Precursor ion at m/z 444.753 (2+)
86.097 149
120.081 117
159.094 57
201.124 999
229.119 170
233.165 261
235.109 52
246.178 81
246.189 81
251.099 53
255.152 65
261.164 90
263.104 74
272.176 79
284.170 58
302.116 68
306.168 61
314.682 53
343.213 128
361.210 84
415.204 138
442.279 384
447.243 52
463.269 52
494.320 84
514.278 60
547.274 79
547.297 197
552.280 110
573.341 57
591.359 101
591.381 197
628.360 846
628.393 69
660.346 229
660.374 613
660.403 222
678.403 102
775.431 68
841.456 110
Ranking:
  LFWVAPR, probability 90%
Modified residues: none
Molecular formula: C45H65N11O8
Bond coverage: 5 of 6
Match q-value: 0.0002
Neutral mass: 887.491 Da
Peak annotations:
86.097 149 imm(L/I)
120.081 117 imm(F)
159.094 57 imm(W)
201.124 999 ?
229.119 170 ?
233.165 261 a2
235.109 52 ?
246.178 81 ?
246.189 81 ?
251.099 53 ?
255.152 65 y2-NH3
261.164 90 b2
263.104 74 ?
272.176 79 y2
284.170 58 ?
302.116 68 ?
306.168 61 y5-NH3++
314.682 53 y5++
343.213 128 y3
361.210 84 ?
415.204 138 ?
442.279 384 y4
447.243 52 b3
463.269 52 ?
494.320 84 ?
514.278 60 ?
547.274 79 ?
547.297 197 ?
552.280 110 ?
573.341 57 ?
591.359 101 ?
591.381 197 ?
628.360 846 y5
628.393 69 ?
660.346 229 ?
660.374 613 ?
660.403 222 ?
678.403 102 ?
775.431 68 y6
841.456 110 ?

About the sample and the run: The biological source of the sample is Homo sapiens. Shotgun proteome profiling of a human induced pluripotent stem cell line using a long monolithic silica C18 column without prefractionation. Replicate injections were measured to build a protein database; no experimental comparison is designed. Sample details: material: induced pluripotent stem cells; strain: 32R1-P32. Proteolysis was carried out with trypsin. Measured on TripleTOF 5600.